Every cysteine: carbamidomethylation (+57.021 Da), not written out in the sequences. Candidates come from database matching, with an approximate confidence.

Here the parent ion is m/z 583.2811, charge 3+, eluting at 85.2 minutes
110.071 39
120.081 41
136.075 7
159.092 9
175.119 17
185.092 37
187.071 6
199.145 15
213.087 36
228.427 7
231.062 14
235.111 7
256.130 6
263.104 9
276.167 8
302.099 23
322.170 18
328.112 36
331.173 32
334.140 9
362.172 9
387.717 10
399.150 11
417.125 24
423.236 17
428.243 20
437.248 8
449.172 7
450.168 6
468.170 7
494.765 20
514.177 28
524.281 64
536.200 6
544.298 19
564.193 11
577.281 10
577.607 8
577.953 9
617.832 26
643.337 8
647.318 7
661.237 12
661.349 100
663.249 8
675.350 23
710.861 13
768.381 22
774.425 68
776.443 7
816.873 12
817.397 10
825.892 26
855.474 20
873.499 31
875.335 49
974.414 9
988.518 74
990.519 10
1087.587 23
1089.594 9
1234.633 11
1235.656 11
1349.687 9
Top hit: PDDADFVDVLHTFTR, 99%
PTMs: none | Theoretical neutral mass: 1746.8213 Da | Error: +0.1 ppm | Share of listed intensity explained: 86% | Bond coverage: 14 of 14 | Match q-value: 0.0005 | Protein: Lipoprotein lipase (Lpl, Q06000) | Protein positions: 200-214 | Order not shown by the fragments: none
Peak assignments: 110.071 [immonium H], 120.081 [immonium F], 175.119 [y1], 185.092 [a2], 187.071 [int. DA], 213.087 [b2], 231.062 [int. DD], 263.104 [int. DF], 276.167 [y2], 302.099 [int. DDA], 322.170 [y5-H2O++], 328.112 [b3], 331.173 [y5++], 334.140 [int. ADF], 362.172 [int. DFV], 387.717 [y6++], 399.150 [b4], 417.125 [int. DDAD], 423.236 [y3], 428.243 [y7-H2O++], 437.248 [y7++], 494.765 [y8++], 514.177 [b5], 524.281 [y4], 544.298 [y9++], 577.281 [precursor-H2O+++], 577.607 [precursor-NH3+++], 617.832 [y10++], 643.337 [y5-H2O], 661.237 [b6], 661.349 [y5], 675.350 [y11++], 710.861 [y12++], 768.381 [y13++], 774.425 [y6], 816.873 [y14-H2O++], 825.892 [y14++], 855.474 [y7-H2O], 873.499 [y7], 875.335 [b8], 974.414 [b9], 988.518 [y8], 1087.587 [y9], 1349.687 [y11]

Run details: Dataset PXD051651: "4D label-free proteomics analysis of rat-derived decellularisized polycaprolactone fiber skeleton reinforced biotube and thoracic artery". Organism: Rattus norvegicus. Recorded for this sample: material: decellularized polycaprolactone fiber reinforced biotube. The digestion used trypsin. Measured on Orbitrap Fusion (HCD).